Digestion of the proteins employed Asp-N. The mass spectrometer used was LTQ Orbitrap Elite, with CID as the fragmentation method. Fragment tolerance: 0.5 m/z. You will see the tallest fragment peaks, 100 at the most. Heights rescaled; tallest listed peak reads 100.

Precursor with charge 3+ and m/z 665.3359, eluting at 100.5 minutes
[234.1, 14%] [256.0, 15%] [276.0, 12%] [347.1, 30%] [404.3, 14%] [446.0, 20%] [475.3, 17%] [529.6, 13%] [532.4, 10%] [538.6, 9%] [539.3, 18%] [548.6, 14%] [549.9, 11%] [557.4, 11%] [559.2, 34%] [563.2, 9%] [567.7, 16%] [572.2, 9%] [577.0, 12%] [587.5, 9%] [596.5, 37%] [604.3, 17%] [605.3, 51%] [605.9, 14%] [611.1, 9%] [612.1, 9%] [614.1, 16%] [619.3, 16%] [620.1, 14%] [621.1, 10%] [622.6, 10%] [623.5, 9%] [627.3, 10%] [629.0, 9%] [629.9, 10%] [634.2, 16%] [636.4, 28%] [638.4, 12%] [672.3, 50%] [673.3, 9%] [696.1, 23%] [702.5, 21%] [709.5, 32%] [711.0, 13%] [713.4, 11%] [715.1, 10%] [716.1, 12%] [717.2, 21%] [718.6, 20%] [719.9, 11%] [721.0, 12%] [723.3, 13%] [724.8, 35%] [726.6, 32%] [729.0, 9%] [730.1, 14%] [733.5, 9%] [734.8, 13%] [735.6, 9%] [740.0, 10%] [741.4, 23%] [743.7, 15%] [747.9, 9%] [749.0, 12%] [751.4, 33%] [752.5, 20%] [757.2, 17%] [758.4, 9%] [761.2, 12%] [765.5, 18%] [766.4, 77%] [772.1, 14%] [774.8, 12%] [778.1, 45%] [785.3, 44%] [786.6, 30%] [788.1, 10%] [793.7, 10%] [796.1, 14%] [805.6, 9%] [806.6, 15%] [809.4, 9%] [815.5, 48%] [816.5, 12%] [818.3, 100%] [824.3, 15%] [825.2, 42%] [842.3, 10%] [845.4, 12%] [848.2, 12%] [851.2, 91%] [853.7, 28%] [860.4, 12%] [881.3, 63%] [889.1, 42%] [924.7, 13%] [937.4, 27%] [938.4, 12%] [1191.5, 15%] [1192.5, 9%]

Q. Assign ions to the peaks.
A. y2+ +SK = 234.1 | y4+ +GI = 404.3 | y5+ +A = 475.3 | y6+ +E = 604.3 | y9+ +GEF = 937.4 | y12++ +GGT = 577.0 | y13++ +G = 605.3 | y15++ +II = 718.6 | y16++ +L = 774.8 | b2+ +DC(cam) = 276.0 | b4+ +AV = 446.0 | b5+ +L = 559.2 | b6+ +I = 672.3 | b7+ +I = 785.3 | b16++ = 796.1 | b18++ +GI = 881.3 | b19++ +S = 924.7 | b3+ or y3+ = 347.1 | y7+ or b15-H2O++ = 751.4 | b17-H2O++ or y17-H2O++ = 815.5 | b6+ M+1 = 673.3 | y9+ M+1 = 938.4

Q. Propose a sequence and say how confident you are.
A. DC(cam)AVLIIGGGTGEFEAGISK (confident, 99%)

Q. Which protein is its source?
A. Elongation factor 1-alpha-A (tef101, P0CT53), residues 110 to 129.